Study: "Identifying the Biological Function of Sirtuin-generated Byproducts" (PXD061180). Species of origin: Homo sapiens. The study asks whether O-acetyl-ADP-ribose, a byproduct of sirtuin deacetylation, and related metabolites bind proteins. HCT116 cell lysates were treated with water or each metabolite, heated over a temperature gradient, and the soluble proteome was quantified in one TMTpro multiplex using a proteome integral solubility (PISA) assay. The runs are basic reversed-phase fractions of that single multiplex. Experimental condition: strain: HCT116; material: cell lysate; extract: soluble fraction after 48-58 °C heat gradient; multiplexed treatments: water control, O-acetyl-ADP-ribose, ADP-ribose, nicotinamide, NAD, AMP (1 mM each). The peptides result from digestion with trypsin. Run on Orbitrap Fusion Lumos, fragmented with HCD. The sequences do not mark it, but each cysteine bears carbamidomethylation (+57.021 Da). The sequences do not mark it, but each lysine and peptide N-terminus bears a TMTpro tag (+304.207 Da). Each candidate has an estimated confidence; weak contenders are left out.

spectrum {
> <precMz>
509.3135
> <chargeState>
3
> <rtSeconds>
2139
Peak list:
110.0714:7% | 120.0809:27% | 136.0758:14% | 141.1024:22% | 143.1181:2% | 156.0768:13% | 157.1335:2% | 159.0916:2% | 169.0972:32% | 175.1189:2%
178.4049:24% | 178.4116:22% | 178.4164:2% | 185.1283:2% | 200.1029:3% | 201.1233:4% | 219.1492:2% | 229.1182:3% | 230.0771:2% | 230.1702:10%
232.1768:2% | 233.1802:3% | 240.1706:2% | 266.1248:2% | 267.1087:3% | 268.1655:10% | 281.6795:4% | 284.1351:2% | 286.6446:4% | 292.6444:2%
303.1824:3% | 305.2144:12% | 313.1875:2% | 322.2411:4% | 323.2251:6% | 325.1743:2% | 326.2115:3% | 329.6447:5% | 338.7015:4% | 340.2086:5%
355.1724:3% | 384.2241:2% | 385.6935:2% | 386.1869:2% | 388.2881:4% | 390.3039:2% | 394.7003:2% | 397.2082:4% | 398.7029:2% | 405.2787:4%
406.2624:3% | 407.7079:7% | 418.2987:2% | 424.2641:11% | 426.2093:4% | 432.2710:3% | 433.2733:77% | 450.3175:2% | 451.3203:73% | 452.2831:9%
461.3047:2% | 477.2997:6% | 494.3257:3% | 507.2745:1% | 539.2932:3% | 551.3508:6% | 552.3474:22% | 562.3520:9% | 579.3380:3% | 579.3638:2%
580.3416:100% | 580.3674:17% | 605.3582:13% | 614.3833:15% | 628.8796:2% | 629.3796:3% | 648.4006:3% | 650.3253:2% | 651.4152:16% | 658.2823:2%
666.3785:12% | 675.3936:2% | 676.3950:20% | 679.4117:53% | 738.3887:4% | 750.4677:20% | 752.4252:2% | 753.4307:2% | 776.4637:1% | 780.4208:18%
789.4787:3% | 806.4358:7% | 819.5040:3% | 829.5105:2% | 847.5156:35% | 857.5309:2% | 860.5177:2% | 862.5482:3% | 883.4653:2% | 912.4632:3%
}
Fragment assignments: 451.3203 = y1 +K, 580.3674 = y2 +E, 750.4677 = y4 +AV, 424.2641 = y5^2+ +P, 433.2733 = b1 +Q, 580.3416 = b2 +F, 679.4117 = b3 +V, 776.4637 = b4 +P, 562.3520 = y2-18, 281.6795 = y2-18^2+, 829.5105 = y5-18, 405.2787 = a1, 552.3474 = a2, 651.4152 = a3, 141.1024 = int(PA-28), 169.0972 = int(PA), 201.1233 = int(VE-28), 229.1182 = int(VE), 268.1655 = int(VPA), 397.2082 = int(PAVE), 120.0809 = immonium F, 305.2144 = intact tag
Candidate sequences: {"QFVPAVEK": "confident"}
Modifications: only the fixed ones
Molecular formula: C59[13C]14H118N12[15N]4O18
Calculated mass: 1524.9161 Da
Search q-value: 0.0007
From protein: Elongation factor G, mitochondrial (GFM1, Q96RP9)
Protein positions: 581-588
Taxon: Homo sapiens
Precursor neutral mass: 1524.919 Da
Order taken from the database: A5-V6